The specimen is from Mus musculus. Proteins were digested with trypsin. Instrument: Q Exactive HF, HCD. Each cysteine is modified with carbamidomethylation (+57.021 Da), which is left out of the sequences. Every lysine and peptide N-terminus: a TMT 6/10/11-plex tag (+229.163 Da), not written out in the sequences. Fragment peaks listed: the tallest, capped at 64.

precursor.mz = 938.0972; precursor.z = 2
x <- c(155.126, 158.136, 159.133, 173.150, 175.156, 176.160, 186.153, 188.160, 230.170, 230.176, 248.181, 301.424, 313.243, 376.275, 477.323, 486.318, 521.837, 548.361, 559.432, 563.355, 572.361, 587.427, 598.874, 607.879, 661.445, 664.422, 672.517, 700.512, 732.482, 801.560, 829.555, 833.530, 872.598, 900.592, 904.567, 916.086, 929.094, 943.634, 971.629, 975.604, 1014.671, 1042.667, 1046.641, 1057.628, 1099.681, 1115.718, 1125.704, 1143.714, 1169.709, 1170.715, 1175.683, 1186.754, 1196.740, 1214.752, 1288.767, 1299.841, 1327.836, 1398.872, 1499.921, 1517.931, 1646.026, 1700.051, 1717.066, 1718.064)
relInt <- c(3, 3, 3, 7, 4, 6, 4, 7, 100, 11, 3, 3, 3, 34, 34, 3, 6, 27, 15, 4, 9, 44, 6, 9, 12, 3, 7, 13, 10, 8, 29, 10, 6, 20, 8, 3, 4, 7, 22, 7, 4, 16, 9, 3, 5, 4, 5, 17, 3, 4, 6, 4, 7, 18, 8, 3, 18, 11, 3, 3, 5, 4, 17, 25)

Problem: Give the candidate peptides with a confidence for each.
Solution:
* KLEAAATALATK [confident]

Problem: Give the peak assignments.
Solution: y1+ at 376.275 | y2+ at 477.323 | y3+ at 548.361 | y4+ at 661.445 | y5+ at 732.482 | y6+ at 833.530 | y7+ at 904.567 | y8+ at 975.604 | y9+ at 1046.641 | y10+ at 1175.683 | y11+ at 1288.767 | b1+ at 587.427 | b2+ at 700.512 | b3+ at 829.555 | b4+ at 900.592 | b5+ at 971.629 | b6+ at 1042.667 | b6++ at 521.837 | b7+ at 1143.714 | b7++ at 572.361 | b8+ at 1214.752 | b8++ at 607.879 | b9+ at 1327.836 | b9++ at 664.422 | b10+ at 1398.872 | b11+ at 1499.921 | b7-H2O+ at 1125.704 | b7-H2O++ at 563.355 | b8-H2O+ at 1196.740 | b8-H2O++ at 598.874 | a1+ at 559.432 | a2+ at 672.517 | a3+ at 801.560 | a4+ at 872.598 | a5+ at 943.634 | a6+ at 1014.671 | a7+ at 1115.718 | a8+ at 1186.754 | a9+ at 1299.841 | p-H2O++ at 929.094 | whole tag at 230.170

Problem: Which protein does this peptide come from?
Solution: Large ribosomal subunit protein uL4 (Rpl4, Q9D8E6), residues 353 to 364.

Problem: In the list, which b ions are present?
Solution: b1, b2, b3, b4, b5, b6, b7, b8, b9, b10 and b11.

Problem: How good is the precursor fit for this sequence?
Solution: Error in ppm: -0.6 (calculated m/z 938.0977).